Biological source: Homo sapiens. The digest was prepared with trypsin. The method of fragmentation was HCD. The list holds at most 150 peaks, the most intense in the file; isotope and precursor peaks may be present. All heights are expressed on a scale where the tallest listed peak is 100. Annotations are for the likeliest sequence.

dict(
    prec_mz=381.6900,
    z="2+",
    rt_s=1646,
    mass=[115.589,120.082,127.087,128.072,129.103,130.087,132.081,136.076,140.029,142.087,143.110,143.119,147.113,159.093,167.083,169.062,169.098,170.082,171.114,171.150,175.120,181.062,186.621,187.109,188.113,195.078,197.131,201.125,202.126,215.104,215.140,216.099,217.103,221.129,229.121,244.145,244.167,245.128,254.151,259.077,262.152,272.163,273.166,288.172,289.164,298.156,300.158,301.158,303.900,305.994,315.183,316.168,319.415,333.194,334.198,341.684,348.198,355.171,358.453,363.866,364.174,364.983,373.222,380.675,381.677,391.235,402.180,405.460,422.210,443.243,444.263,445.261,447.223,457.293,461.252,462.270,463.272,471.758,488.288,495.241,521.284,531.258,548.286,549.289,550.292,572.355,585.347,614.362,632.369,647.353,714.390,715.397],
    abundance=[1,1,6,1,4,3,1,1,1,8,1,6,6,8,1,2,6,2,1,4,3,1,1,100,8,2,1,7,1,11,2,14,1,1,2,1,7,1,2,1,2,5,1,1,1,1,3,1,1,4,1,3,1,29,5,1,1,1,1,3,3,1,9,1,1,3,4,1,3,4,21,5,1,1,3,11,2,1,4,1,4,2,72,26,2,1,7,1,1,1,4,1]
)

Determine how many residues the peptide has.
It has 6 residues.

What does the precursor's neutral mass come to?
The calculation (m/z − 1.00728) × 2 returns 761.365 Da.

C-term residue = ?
Residue: lysine (K).

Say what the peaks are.
147.113 is y1 +K, 333.194 is y2 +W, 461.252 is y3 +Q, 548.286 is y4 +S, 647.353 is y5 +V, 215.104 is b2 +DV, 129.103 is y1-H2O, 130.087 is y1-NH3, 315.183 is y2-H2O, 316.168 is y2-NH3, 443.243 is y3-H2O, 531.258 is y4-NH3, 187.109 is a2, 216.099 is internal SQ, 402.180 is internal SQW, 159.093 is imm(W), 188.113 is a2 M+1, 217.103 is internal SQ M+1, 334.198 is y2 M+1, 549.289 is y4 M+1, 550.292 is y4 M+2

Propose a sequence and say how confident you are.
DVSQWK
Certainty: 90%

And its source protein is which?
E3 SUMO-protein ligase RanBP2 (RANBP2, P49792), residues 2946 to 2951.

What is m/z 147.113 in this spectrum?
The identity of the m/z 147.113 peak is y1: the last residue (K), charge 1+.

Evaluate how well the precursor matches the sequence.
The error is -7.0 ppm relative to the theoretical m/z of 381.6927.

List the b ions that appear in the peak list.
b2.